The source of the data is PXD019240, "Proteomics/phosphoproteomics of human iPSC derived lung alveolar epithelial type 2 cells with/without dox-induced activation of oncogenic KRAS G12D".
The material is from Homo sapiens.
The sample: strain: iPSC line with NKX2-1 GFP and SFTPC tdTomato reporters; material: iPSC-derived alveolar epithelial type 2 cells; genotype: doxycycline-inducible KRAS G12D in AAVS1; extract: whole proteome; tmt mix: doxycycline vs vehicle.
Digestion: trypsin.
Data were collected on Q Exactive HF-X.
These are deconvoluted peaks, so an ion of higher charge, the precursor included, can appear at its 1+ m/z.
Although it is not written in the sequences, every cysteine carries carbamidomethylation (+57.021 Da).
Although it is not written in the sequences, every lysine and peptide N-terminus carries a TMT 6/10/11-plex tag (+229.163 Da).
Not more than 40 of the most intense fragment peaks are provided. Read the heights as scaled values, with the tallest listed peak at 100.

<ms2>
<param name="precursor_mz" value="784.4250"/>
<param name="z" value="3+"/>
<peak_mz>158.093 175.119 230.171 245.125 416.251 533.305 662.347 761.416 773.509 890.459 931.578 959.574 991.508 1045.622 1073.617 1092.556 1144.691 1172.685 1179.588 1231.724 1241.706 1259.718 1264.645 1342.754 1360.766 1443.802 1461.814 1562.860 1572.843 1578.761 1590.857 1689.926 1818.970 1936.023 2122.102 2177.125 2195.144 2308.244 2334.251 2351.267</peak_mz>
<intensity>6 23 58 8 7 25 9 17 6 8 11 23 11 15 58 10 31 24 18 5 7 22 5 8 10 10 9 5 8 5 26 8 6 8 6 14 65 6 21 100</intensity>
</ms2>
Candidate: WKGENVSTTEVEGTLSR
Estimated probability: 0.99
Mods: only the fixed ones
Formula: C96[13C]8H169N25[15N]2O34
Theoretical neutral mass: 2350.2534 Da
Error: -0.1 ppm
Bond coverage: 12 of 16
Order not fixed by the main ion series: G3-E4, G13-S16
Ion assignments: 2351.267 (precursor) | 1073.617 (b5) | 230.171 (cleaved tag) | 1144.691 (a6) | 1590.857 (b10) | 533.305 (y5) | 1172.685 (b6) | 175.119 (y1) | 959.574 (b4) | 1259.718 (b7) | 1179.588 (y11) | 761.416 (y7) | 1045.622 (a5) | 991.508 (y9) | 931.578 (a4) | 1092.556 (y10) | 1443.802 (b9-H2O) | 1360.766 (b8) | 662.347 (y6) | 1461.814 (b9) | 1342.754 (b8-H2O) | 1936.023 (y16) | 1572.843 (b10-H2O) | 890.459 (y8) | 1689.926 (b11) | 245.125 (y2-NH3) | 1241.706 (b7-H2O) | 416.251 (b1) | 773.509 (b2) | 158.093 (y1-NH3) | 1818.970 (b12) | 1562.860 (a10) | 1231.724 (a7) | 1578.761 (y15)